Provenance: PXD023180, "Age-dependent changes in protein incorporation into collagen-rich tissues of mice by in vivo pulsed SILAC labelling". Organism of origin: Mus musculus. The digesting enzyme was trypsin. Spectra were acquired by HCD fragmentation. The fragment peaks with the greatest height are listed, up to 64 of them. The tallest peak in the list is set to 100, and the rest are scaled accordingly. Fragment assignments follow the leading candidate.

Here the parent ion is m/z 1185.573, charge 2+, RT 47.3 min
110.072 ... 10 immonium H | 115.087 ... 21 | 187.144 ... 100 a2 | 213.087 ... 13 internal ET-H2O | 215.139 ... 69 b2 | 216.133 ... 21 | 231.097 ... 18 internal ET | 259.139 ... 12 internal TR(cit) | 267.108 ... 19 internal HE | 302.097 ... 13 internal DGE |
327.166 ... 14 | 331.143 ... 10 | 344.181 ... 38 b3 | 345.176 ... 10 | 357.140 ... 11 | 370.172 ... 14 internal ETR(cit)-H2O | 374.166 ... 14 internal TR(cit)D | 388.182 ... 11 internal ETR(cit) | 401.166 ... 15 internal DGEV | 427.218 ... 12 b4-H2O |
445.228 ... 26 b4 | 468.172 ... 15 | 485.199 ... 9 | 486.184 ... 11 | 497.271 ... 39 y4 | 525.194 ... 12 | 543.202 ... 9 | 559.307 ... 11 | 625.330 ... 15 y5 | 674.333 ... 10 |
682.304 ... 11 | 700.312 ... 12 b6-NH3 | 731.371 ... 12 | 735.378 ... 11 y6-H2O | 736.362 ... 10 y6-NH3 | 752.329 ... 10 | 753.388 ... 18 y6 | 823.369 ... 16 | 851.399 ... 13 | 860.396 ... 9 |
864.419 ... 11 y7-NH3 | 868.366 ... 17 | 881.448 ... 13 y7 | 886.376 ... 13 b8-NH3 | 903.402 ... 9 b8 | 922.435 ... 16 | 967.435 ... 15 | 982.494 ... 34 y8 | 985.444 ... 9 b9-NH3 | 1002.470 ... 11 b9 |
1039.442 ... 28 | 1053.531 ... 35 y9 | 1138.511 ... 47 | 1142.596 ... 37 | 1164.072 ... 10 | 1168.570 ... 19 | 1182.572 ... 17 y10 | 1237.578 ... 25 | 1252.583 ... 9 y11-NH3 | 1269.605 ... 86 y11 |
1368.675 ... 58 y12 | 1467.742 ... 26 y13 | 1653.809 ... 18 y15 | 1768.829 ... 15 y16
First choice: TIETR(cit)DGEVVSEATQQQHEVL (90%)
Formula: C98H160N28O40; Calculated monoisotopic mass: 2369.1347 Da; Share of listed intensity explained: 65%; Bond coverage: 15 of 20; Protein: Desmin (Des, P31001); Position in protein: 449-469; Neutral mass: 2369.131 Da